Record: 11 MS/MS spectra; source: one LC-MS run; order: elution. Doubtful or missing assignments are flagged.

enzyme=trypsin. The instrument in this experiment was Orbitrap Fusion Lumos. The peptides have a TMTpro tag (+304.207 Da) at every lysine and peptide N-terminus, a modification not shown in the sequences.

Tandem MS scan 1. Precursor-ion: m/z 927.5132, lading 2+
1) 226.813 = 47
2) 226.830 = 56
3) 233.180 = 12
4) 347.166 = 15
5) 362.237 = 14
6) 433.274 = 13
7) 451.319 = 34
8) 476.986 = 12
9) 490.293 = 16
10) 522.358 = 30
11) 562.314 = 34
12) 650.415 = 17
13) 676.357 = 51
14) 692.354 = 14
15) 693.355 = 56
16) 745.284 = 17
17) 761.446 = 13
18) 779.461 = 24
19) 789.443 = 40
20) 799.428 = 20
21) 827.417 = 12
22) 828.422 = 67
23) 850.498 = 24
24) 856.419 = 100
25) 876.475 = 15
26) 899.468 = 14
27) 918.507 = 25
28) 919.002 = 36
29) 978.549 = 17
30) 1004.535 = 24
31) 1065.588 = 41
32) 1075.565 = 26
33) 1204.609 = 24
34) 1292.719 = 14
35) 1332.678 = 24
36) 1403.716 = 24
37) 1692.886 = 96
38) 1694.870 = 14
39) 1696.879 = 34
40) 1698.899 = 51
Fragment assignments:
* 451.319 = y1
* 522.358 = y2
* 650.415 = y3
* 779.461 = y4
* 850.498 = y5
* 978.549 = y6
* 1065.588 = y7
* 1292.719 = y9
* 362.237 = b1
* 433.274 = b2
* 562.314 = b3
* 676.357 = b4
* 789.443 = b5
* 876.475 = b6
* 1004.535 = b7
* 1075.565 = b8
* 1204.609 = b9
* 1332.678 = b10
* 1403.716 = b11
* 761.446 = y4-H2O
* 918.507 = parent-H2O^2+
* 919.002 = parent-NH3^2+
ID: GAENISQAEQAK [confident]

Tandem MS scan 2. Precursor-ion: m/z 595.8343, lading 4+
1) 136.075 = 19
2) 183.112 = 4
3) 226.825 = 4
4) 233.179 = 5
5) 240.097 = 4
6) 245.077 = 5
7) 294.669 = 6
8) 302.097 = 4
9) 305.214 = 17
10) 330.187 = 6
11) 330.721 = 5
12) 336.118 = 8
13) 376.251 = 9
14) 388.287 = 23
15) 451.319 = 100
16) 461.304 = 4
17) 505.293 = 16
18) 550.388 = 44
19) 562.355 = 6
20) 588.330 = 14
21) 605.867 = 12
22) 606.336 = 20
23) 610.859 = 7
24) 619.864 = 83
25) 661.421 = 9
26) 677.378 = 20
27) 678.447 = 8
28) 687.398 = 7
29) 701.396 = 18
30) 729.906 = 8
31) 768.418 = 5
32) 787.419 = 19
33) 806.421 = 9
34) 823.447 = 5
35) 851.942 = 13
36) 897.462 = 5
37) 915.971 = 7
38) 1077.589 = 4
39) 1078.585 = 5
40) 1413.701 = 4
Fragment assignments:
* 451.319 = y1
* 550.388 = y2
* 678.447 = y3
* 376.251 = b1
* 505.293 = b2
* 606.336 = b3
* 677.378 = b4
* 806.421 = b5
* 619.864 = b6^2+
* 701.396 = b7^2+
* 729.906 = b8^2+
* 787.419 = b9^2+
* 851.942 = b10^2+
* 915.971 = b11^2+
* 661.421 = y3-NH3
* 588.330 = b3-H2O
* 610.859 = b6-H2O^2+
* 245.077 = DE internal
* 302.097 = GDE internal
* 336.118 = YGD internal
* 562.355 = EK internal
* 768.418 = KYGD internal
* 136.075 = imm Y
* 305.214 = intact tag
ID: AETAEKYGDEQVK [confident]

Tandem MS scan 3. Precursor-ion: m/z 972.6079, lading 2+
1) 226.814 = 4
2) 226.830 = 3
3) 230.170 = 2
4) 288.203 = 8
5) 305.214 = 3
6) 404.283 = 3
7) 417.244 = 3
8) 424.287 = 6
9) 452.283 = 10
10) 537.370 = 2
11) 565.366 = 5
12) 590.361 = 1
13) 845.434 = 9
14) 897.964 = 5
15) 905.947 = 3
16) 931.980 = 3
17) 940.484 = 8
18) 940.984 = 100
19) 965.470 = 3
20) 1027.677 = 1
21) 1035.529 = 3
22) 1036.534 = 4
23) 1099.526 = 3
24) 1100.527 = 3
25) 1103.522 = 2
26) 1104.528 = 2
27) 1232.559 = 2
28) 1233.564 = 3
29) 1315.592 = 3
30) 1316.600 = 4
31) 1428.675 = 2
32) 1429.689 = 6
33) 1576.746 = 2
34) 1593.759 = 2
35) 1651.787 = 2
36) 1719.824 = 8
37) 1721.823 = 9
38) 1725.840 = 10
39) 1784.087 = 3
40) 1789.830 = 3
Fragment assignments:
* 1027.677 = y4
* 404.283 = b1
* 590.361 = b2
* 305.214 = intact tag
ID: VWVVEGSKK [probable]
Apparently also in the isolation window: FLM(ox)EEEPTTEEIR, 2+, precursor 972.48. Ions: y2 288.203, y3 417.244, b2 565.366, y7 845.434, b6 1099.526, y9 1103.522, y10 1232.559

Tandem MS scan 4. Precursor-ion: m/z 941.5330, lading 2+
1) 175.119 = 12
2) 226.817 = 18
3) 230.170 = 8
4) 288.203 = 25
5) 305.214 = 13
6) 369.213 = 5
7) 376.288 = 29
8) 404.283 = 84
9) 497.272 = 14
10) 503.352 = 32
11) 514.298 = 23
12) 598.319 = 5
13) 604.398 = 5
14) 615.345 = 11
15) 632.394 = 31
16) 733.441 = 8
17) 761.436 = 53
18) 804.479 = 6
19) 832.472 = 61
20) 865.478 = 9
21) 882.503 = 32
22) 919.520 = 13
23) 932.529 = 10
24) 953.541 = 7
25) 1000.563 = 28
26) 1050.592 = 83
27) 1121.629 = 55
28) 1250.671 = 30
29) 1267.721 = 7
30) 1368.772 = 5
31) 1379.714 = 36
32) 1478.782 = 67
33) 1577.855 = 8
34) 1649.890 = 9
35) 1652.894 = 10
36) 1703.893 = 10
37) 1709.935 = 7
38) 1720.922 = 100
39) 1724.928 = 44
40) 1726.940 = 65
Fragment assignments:
* 175.119 = y1
* 288.203 = y2
* 514.298 = y4
* 615.345 = y5
* 882.503 = y8
* 953.541 = y9
* 1050.592 = y10
* 1121.629 = y11
* 1250.671 = y12
* 1379.714 = y13
* 1478.782 = y14
* 404.283 = b1
* 503.352 = b2
* 632.394 = b3
* 761.436 = b4
* 832.472 = b5
* 1000.563 = b7
* 1267.721 = b10
* 1368.772 = b11
* 497.272 = y4-NH3
* 598.319 = y5-NH3
* 865.478 = y8-NH3
* 376.288 = a1
* 604.398 = a3
* 733.441 = a4
* 804.479 = a5
* 932.529 = parent-H2O^2+
* 369.213 = PGIT internal
* 305.214 = intact tag
ID: VVEEAPAPGITPELR [confident]

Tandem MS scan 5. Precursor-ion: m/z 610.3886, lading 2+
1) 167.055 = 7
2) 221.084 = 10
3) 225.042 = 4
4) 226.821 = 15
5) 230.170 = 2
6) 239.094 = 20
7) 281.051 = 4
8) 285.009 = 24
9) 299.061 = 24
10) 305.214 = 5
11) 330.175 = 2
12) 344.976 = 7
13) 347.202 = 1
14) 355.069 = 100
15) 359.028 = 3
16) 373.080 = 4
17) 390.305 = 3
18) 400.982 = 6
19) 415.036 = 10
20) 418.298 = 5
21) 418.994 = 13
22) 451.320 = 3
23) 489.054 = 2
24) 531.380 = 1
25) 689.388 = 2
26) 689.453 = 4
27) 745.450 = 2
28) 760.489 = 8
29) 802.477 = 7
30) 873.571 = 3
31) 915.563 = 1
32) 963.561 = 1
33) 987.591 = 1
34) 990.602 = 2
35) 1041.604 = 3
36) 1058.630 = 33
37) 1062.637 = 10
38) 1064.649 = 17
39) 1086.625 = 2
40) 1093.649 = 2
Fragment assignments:
* 347.202 = y3
* 689.388 = y7
* 802.477 = y8
* 418.298 = b1
* 531.380 = b2
* 689.453 = b4
* 760.489 = b5
* 873.571 = b6
* 330.175 = y3-NH3
* 390.305 = a1
* 305.214 = intact tag
ID: ILSAAIATR [probable]

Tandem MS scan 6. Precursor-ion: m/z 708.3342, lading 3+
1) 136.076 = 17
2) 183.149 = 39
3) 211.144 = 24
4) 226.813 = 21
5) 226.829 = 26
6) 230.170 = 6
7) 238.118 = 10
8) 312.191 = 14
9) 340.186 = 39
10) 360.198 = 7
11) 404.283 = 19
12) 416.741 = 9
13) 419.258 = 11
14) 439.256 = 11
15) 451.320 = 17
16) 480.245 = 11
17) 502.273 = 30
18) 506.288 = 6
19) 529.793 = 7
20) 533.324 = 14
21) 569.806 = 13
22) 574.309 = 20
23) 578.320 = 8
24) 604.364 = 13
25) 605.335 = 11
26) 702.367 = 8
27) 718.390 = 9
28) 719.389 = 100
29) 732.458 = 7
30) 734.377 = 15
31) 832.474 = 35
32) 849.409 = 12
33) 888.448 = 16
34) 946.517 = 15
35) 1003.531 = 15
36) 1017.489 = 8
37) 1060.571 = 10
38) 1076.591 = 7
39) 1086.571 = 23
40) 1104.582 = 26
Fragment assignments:
* 574.309 = y5
* 702.367 = y6
* 888.448 = y7
* 1017.489 = y8
* 419.258 = b1
* 605.335 = b2
* 734.377 = b3
* 849.409 = b4
ID: NWEDQEEWQGGWVR [probable]

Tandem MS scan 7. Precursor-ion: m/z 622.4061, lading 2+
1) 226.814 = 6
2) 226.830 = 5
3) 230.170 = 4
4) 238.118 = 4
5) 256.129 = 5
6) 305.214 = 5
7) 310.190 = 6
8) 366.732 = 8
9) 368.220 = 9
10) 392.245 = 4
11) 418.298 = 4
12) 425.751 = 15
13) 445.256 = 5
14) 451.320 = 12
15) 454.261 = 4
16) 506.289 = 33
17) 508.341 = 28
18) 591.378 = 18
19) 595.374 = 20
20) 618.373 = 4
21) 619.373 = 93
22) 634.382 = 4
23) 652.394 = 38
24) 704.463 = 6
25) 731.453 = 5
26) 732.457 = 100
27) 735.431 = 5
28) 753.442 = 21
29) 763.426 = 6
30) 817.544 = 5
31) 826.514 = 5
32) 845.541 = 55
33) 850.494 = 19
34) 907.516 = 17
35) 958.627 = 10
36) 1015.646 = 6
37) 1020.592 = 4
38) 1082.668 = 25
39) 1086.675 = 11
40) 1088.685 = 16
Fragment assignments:
* 826.514 = y8
* 418.298 = b1
* 305.214 = intact tag
ID: IASIAVPLR [possible]

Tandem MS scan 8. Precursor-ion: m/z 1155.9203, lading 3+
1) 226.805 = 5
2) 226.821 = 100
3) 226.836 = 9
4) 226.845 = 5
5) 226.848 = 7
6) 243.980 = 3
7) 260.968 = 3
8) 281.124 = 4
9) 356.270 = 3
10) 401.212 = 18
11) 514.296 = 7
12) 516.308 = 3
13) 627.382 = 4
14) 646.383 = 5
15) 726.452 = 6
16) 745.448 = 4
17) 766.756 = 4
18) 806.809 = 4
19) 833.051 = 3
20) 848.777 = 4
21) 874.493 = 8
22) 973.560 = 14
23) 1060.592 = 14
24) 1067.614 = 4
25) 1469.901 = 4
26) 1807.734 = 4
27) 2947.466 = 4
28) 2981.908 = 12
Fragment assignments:
* 401.212 = y3
* 514.296 = y4
* 627.382 = y5
* 726.452 = y6
* 1067.614 = y10
* 646.383 = b4
* 745.448 = b5
* 874.493 = b6
* 973.560 = b7
* 1060.592 = b8
ID: GVGQVEVSPNSVQGYDYEADGNGIVLLPER [probable]

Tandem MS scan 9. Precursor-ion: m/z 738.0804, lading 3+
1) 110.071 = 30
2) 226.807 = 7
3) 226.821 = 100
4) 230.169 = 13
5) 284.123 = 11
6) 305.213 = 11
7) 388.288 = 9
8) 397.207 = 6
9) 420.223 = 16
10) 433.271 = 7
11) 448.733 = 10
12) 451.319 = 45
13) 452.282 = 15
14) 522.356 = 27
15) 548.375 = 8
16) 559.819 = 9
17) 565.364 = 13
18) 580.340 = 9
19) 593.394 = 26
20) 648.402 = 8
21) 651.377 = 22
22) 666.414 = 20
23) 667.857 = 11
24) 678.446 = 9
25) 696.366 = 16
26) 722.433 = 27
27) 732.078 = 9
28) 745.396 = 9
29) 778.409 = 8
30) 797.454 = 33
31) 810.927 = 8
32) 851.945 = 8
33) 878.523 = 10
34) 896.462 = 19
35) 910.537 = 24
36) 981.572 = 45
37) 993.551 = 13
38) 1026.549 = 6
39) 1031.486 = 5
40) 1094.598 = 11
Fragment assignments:
* 451.319 = y1
* 522.356 = y2
* 593.394 = y3
* 722.433 = y4
* 878.523 = y6
* 993.551 = y7
* 1094.598 = y8
* 452.282 = b1
* 565.364 = b2
* 666.414 = b3
* 797.454 = b4
* 910.537 = b5
* 981.572 = b6
* 559.819 = b7^2+
* 667.857 = b9^2+
* 696.366 = b10^2+
* 648.402 = b3-H2O
* 732.078 = parent-H2O^3+
* 110.071 = imm H
* 305.213 = intact tag
ID: FITMLAHTDGVEAAK [confident]
Apparently also in the isolation window: GAFAMGGMAAFIPSKDEEHNNQVLNK, 5+, precursor 738.59. Ions: b2 433.271, b3 580.340, b4 651.377, y3 678.446, b7 896.462

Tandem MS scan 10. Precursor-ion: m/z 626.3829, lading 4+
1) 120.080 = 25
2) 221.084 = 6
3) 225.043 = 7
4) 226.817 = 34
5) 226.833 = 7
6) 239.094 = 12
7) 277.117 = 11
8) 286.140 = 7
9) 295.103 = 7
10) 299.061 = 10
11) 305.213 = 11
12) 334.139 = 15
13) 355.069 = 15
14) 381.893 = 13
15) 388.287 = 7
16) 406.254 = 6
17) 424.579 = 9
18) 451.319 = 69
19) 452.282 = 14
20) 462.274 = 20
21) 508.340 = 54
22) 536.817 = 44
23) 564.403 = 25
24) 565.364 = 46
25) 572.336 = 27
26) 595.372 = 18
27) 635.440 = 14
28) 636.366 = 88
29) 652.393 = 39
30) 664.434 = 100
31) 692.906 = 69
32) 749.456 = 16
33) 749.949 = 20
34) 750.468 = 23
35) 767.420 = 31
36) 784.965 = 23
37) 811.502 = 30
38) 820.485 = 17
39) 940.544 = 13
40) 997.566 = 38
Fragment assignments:
* 451.319 = y1
* 564.403 = y2
* 635.440 = y3
* 750.468 = y4
* 536.817 = b4^2+
* 572.336 = b5^2+
* 636.366 = b6^2+
* 692.906 = b7^2+
* 784.965 = b9^2+
* 820.485 = b10^2+
* 305.213 = intact tag
ID: YGDKAQLLAAIDALK [confident]
Apparently also in the isolation window: FIVFEGLDGSGK, 3+, precursor 626.36. Ions: y2 508.340, b2 565.364, y3 595.372, y4 652.393, b3 664.434, y5 767.420, b4 811.502, b5 940.544, b6 997.566

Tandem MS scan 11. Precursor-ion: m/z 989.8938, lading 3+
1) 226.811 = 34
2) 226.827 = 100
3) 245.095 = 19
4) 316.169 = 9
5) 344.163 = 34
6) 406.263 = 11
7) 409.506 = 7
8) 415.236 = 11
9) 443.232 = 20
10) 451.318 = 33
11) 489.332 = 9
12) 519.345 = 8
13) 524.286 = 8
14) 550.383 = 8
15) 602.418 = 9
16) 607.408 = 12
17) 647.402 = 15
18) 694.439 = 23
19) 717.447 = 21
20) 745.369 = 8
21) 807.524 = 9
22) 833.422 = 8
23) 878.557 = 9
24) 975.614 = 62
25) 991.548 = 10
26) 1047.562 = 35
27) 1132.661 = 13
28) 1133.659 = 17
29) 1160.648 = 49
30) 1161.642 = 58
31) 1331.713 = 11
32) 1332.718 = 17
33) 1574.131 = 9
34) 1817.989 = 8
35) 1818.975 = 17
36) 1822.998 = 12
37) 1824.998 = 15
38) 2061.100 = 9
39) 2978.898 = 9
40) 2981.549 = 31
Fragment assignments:
* 451.318 = y1
* 550.383 = y2
* 607.408 = y3
* 694.439 = y4
* 807.524 = y5
* 878.557 = y6
* 975.614 = y7
* 489.332 = b2
* 602.418 = b3
* 717.447 = b4
* 1047.562 = b8
* 1160.648 = b9
* 344.163 = PM(ox)V internal
* 443.232 = PM(ox)VV internal
* 1161.642 = b9 isotope
ID: AIIDSADGLPM(ox)VVYNIPALSGVK [confident]